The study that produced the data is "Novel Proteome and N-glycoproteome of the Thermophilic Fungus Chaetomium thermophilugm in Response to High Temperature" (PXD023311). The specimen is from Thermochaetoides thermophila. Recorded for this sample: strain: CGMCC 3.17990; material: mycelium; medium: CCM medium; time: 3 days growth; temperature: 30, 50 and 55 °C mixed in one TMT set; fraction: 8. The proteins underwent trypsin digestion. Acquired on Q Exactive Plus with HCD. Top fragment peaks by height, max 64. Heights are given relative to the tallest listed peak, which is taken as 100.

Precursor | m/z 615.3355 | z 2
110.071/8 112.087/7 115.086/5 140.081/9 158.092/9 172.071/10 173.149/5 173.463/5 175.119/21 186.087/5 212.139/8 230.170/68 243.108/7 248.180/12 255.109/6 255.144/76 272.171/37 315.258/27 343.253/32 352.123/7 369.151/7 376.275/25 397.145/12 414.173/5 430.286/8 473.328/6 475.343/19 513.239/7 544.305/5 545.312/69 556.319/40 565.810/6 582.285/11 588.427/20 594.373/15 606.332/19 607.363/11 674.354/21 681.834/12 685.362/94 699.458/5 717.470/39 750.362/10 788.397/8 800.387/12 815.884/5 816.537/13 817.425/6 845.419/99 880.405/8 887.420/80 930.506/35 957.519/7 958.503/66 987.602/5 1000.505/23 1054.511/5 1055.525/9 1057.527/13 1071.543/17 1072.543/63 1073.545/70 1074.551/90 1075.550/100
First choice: [+229.1629]-ISDEGGGIPR
Reliability: 0.99
Modified residues: a TMT 6/10/11-plex tag on the N-terminus | Monoisotopic mass: 1228.6615 Da | Source protein: Protein-serine/threonine kinase (CTHT_0013820, G0S1J5) | Neutral mass: 1228.656 Da | Order not shown by the fragments: none
Marked peaks:
imm. R-NH3 112.087
y1-NH3 158.092
GGG internal 172.071
y1 175.119
cleaved tag 230.170
y2-NH3 255.144
y2 272.171
a1 315.258
b1 343.253
b2 430.286
b3 545.312
y6 556.319
prec-H2O 2+ 606.332
b4 674.354
y7 685.362
b6 788.397
y8 800.387
a7 817.425
b7 845.419
y9 887.420
a8 930.506
b8 958.503